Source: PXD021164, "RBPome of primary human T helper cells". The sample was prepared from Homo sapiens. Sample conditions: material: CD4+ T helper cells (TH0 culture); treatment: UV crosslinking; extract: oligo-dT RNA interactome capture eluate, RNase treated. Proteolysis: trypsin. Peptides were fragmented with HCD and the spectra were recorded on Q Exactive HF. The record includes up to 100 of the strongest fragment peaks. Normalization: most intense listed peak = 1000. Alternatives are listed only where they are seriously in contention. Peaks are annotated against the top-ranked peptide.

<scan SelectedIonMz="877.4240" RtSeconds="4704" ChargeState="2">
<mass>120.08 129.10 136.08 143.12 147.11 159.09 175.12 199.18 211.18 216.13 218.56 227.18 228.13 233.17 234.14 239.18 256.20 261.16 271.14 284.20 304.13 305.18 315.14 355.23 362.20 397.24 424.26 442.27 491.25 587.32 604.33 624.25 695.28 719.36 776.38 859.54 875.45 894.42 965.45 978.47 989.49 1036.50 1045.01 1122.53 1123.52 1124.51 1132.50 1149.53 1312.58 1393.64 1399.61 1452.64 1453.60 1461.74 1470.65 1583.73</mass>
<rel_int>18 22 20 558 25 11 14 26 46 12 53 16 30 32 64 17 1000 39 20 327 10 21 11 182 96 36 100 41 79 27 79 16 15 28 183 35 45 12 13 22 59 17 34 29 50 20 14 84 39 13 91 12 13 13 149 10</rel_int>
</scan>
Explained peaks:
129.10 y_1-H2O
136.08 Imm-Y
143.12 a_1
147.11 y_1
216.13 y_2-H2O
234.14 y_2
256.20 a_2
271.14 int NVG
284.20 b_2
305.18 y_3
355.23 b_3
362.20 y_4
424.26 b_4-H2O
442.27 b_4
491.25 y_5
587.32 b_5-H2O
604.33 y_6
719.36 y_7
776.38 y_8
875.45 y_9
978.47 b_8
989.49 y_10
1149.53 y_11
1312.58 y_12
1399.61 y_13
1452.64 y_14-H2O
1470.65 y_14
1583.73 y_15
Top candidate: [Carbamidomethyl]-LIASYC[Carbamidomethyl]NVGDIEGASK
Estimated confidence: more likely than not, 80%